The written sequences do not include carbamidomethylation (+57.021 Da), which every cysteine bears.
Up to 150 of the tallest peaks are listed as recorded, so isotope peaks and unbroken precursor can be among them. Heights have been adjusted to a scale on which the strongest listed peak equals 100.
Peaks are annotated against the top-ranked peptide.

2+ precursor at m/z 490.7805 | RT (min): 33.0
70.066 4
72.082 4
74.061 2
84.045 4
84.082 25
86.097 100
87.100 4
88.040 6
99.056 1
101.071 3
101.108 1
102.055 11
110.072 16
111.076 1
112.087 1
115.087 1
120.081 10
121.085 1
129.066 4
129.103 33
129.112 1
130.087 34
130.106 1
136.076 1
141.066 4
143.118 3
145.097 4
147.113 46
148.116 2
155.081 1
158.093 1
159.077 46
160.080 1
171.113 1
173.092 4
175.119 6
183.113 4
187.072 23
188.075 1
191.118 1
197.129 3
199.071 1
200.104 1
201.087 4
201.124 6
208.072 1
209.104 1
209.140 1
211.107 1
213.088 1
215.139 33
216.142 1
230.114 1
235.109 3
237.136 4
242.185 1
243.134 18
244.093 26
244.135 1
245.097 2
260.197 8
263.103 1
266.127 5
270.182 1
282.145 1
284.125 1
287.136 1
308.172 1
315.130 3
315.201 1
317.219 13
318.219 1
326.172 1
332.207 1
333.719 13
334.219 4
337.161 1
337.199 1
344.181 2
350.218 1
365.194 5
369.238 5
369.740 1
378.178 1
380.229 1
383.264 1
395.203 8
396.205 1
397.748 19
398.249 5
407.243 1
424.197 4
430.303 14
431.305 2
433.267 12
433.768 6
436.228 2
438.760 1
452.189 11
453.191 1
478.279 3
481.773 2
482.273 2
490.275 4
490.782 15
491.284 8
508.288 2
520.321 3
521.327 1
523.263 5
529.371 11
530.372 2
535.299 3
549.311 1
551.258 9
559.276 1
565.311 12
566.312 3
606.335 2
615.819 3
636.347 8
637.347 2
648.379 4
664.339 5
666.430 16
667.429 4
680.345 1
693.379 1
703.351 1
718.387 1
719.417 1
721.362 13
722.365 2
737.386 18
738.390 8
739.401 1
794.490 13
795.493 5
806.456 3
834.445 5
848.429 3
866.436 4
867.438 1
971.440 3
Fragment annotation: 72.082 V immonium; 84.082 K-NH3 immonium; 86.097 L/I immonium; 87.100 L/I immonium isotope; 88.040 a1; 101.071 internal-AG-CO; 101.108 K immonium; 110.072 H immonium; 111.076 H immonium isotope; 129.066 internal-AG; 129.103 y1-H2O; 130.087 y1-NH3; 130.106 y1-H2O isotope; 143.118 internal-LG-CO; 147.113 y1; 148.116 y1 isotope; 159.077 a2; 160.080 a2 isotope; 171.113 internal-LG; 187.072 b2; 188.075 b2 isotope; 200.104 internal-AGA; 209.104 internal-AH; 209.140 internal-HV-CO; 237.136 internal-HV; 242.185 y2-H2O; 244.093 b3; 245.097 b3 isotope; 260.197 y2; 266.127 internal-GAH; 270.182 internal-VLG; 287.136 a4; 308.172 internal-AHV; 315.130 b4; 317.219 y3; 318.219 y3 isotope; 333.719 y6^2; 334.219 y6^2 isotope; 337.161 internal-AGAH; 350.218 internal-HVL; 365.194 internal-GAHV; 369.238 y7^2; 369.740 y7^2 isotope; 383.264 internal-VLGL; 397.748 y8^2; 398.249 y8^2 isotope; 407.243 internal-HVLG; 424.197 a5; 430.303 y4; 431.305 y4 isotope; 433.267 y9^2; 433.768 y9^2 isotope; 452.189 b5; 453.191 b5 isotope; 481.773 p-H2O^2; 482.273 p-H2O^2 isotope; 490.782 p^2; 491.284 p^2 isotope; 523.263 a6; 529.371 y5; 530.372 y5 isotope; 551.258 b6; 664.339 b7; 666.430 y6; 667.429 y6 isotope; 703.351 b8-H2O; 721.362 b8; 722.365 b8 isotope; 794.490 y8; 795.493 y8 isotope; 806.456 a9; 834.445 b9
Top candidate: DAGAHVLGLK, 0.99
Chemical formula: C43H73N13O13; Calculated monoisotopic mass: 979.5451 Da; Explained intensity: 72%; Bond coverage: 9 of 9; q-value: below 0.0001; Measured neutral mass: 979.546 Da
Probably co-isolated: LETAGIGYR/2 at m/z 490.26, with 175.119 y1; 243.134 b2; 344.181 b3; 395.203 y3; 508.288 y4; 565.311 y5; 636.347 y6; 866.436 y8

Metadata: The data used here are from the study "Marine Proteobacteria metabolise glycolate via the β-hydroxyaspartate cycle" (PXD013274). The sample material stems from Paracoccus denitrificans PD1222. The sample: strain: PD1222; material: cells; time: mid-exponential phase; extract: SDS lysate, tryptic peptides (SP3). For digestion, trypsin was used. Instrument | Q Exactive.